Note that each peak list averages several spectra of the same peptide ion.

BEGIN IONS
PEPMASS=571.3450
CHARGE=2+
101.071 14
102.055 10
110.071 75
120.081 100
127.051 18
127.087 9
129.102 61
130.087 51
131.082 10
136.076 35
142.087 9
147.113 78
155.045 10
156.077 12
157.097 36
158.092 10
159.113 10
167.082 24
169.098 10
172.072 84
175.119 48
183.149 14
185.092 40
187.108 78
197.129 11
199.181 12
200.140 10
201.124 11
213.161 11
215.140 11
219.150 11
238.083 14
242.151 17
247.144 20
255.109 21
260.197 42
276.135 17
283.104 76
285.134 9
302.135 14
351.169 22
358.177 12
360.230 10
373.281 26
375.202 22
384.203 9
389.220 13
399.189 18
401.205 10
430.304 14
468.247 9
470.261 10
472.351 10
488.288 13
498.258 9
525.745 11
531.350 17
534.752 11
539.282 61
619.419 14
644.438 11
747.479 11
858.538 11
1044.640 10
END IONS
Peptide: PSVDVITGLIK
Assignment confidence: firm, 99%
PTMs: none | Calculated monoisotopic mass: 1140.6754 Da | Protein's organism: Escherichia coli
Ions assigned: 129.102 = y1-H2O, 130.087 = y1-NH3, 147.113 = y1, 157.097 = a2, 167.082 = b2-H2O, 185.092 = b2, 260.197 = y2, 302.135 = internal SVD, 373.281 = y3, 399.189 = b4, 401.205 = internal SVDV, 430.304 = y4, 470.261 = a5, 498.258 = b5, 531.350 = y5, 644.438 = y6, 858.538 = y8, 1044.640 = y10

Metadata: The sample derives from Escherichia coli. Fragmentation by HCD.